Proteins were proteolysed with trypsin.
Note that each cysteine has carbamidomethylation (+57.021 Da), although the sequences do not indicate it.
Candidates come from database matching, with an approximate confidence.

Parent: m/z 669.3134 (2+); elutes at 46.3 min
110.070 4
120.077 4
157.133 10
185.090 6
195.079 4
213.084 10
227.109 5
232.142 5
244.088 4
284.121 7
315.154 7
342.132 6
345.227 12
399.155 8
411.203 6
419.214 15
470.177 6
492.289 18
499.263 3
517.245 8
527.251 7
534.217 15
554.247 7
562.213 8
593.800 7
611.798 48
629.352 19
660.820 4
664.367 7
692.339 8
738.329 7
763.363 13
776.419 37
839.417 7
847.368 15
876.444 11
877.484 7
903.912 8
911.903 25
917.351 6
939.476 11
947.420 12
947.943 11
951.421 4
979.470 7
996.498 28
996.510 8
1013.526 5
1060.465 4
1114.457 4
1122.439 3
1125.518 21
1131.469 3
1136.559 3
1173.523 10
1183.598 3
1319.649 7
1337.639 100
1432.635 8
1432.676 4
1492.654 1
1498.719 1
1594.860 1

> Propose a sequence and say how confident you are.
DPEGYFHFIGR
Reliability: 99%

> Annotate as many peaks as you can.
232.142 y2+ +GR | 345.227 y3+ +I | 492.289 y4+ +F | 629.352 y5+ +H | 776.419 y6+ +F | 939.476 y7+ +Y | 996.510 y8+ +G | 1125.518 y9+ +E | 611.798 y10++ +P | 213.084 b2+ +DP | 342.132 b3+ +E | 399.155 b4+ +G | 562.213 b5+ +Y | 979.470 y8-NH3+ | 195.079 b2-H2O+ | 185.090 a2+ | 534.217 a5+ | 660.820 parent-NH3++ | 1337.639 parent+ | 284.121 int. PEG | 110.070 imm. H

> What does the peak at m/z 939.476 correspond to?
At m/z 939.476 the ion is y7+, which denotes the last 7 residues (YFHFIGR), charge 1+.

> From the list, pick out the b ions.
b2, b3, b4 and b5.